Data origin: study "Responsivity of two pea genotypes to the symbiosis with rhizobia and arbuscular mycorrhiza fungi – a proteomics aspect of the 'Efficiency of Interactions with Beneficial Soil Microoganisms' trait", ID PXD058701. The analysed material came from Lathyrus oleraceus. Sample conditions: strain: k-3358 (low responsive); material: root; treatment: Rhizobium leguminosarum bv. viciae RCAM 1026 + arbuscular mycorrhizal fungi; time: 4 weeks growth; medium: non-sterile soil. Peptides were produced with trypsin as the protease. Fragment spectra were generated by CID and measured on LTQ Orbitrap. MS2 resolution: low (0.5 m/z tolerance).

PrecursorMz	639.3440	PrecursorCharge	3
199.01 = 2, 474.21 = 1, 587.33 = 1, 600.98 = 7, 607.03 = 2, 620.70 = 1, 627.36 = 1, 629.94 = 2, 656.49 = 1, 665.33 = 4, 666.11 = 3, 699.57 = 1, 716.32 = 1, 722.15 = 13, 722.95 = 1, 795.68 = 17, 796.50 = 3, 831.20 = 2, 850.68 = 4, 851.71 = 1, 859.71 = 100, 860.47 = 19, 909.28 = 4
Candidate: VVGAFLEGGTPDENKAIAK
Estimated confidence: 90%
Competing matches: none
Chemical formula: C85H138N22O28 | Error: +2.6 ppm | Share of listed intensity explained: 78% | Cleavages seen: 7 of 18 | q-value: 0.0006 | Neutral mass: 1915.010 Da
Marked peaks:
859.71,y17(2+)
795.68,y15(2+)
722.15,y14(2+)
600.98,y12(2+)
909.28,y18(2+)
665.33,y13(2+)
831.20,y16(2+)
587.33,b6
474.21,b5
716.32,b7